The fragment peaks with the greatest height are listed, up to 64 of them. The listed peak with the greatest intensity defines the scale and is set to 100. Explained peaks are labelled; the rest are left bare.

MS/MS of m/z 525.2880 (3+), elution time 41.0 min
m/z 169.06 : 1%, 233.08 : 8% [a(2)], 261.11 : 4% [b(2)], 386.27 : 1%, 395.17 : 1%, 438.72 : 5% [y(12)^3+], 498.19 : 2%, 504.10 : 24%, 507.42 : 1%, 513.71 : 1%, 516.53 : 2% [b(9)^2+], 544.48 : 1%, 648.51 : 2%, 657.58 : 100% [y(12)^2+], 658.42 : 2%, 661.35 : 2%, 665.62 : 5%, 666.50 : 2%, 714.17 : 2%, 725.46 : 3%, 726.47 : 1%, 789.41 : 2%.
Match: M[Oxidation]IPEADKTELGIIK 90%
Chemical formula: C69H120N16O23S
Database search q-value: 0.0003
Precursor neutral mass: 1572.842 Da

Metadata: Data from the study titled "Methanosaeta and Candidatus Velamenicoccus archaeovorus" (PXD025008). Digested with trypsin. Fragment spectra were generated by CID and measured on LTQ Orbitrap Velos. Fragment masses are of low resolution, good to about 0.5 m/z.